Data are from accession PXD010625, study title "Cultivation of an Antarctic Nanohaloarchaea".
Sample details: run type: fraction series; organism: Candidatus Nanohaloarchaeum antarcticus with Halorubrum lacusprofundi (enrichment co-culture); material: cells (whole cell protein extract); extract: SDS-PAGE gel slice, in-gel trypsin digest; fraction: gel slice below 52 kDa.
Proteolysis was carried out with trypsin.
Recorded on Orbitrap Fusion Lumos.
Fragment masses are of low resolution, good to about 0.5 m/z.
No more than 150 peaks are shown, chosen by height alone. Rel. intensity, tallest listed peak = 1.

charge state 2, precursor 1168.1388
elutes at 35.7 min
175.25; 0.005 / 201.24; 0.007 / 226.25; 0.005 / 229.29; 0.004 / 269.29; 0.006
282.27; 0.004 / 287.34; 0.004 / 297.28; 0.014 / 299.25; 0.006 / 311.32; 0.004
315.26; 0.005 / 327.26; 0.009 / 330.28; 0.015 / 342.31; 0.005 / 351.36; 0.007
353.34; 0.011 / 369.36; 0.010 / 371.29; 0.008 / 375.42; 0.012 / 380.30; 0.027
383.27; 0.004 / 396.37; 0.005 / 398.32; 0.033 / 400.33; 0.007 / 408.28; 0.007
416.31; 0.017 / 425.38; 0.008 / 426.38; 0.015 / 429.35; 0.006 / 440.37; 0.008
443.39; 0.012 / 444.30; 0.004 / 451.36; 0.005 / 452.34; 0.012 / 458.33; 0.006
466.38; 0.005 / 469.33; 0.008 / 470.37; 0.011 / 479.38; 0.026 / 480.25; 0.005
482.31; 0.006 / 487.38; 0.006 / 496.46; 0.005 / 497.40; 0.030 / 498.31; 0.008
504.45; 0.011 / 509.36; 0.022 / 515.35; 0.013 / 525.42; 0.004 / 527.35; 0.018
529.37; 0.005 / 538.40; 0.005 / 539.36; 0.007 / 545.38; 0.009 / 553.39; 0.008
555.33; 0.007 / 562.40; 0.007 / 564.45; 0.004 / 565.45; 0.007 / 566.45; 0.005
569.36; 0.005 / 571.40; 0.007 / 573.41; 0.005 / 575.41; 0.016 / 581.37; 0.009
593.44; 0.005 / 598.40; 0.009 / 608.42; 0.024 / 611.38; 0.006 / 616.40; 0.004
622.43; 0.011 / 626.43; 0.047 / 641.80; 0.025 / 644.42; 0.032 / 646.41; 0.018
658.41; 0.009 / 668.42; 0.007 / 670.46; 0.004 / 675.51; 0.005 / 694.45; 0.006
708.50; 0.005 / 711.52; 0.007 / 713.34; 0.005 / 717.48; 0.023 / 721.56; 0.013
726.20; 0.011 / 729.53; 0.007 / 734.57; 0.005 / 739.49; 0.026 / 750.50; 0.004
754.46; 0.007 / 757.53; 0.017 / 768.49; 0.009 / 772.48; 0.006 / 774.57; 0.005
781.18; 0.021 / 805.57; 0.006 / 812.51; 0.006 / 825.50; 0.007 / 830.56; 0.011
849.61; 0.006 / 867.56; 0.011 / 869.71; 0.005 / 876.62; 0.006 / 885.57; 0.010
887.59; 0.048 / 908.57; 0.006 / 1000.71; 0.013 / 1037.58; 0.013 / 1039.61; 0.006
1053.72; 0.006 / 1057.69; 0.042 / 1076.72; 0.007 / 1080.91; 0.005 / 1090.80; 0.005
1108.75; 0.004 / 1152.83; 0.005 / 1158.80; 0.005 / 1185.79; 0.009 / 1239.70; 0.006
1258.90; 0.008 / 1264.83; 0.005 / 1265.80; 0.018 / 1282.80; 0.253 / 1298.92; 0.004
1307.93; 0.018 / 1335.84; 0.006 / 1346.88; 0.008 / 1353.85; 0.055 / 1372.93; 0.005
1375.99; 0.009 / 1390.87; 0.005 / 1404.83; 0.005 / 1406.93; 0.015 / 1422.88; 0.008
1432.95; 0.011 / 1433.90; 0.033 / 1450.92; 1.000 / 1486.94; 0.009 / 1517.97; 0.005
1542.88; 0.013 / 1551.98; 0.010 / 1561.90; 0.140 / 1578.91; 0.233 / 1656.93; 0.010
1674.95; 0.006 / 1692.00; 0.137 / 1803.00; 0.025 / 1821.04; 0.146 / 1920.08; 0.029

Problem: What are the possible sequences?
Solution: AGSVTVEIQPAPQGLGLAAAETVR (0.99)

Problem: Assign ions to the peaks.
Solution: 717.48 [y7], 887.59 [y9], 1057.69 [y11], 1282.80 [y13], 641.80 [y13^2], 1353.85 [y14], 1450.92 [y15], 1578.91 [y16], 1692.00 [y17], 1821.04 [y18], 1920.08 [y19], 644.42 [b7], 1433.90 [y15-17], 1561.90 [y16-17], 781.18 [y16-18^2], 1803.00 [y18-18], 398.32 [b5-18], 497.40 [b6-18], 626.43 [b7-18], 739.49 [b8-18], 498.31 [b6-18+i]